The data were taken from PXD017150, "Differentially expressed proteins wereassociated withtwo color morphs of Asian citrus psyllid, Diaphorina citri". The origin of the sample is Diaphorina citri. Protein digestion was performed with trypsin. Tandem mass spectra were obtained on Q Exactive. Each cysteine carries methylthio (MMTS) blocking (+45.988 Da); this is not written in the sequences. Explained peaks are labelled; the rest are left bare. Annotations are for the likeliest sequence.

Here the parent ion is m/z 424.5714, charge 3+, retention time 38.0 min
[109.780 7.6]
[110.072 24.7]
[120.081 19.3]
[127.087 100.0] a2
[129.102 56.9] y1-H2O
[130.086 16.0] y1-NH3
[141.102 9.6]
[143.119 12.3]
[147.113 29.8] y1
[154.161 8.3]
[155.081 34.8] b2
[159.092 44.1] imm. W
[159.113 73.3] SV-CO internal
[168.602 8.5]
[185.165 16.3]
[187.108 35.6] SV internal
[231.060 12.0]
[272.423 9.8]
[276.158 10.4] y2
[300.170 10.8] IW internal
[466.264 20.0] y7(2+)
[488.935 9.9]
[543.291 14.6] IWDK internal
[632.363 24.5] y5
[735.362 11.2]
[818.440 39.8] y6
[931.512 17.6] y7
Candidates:
  GPSVIWDKIEK (secure, 99%)
Mods: none
Monoisotopic mass: 1270.6921 Da
Explained intensity: 78%
Cleavages seen: 6 of 10
Residues the ladder does not order: G1-P2, S3-V4, D7-I9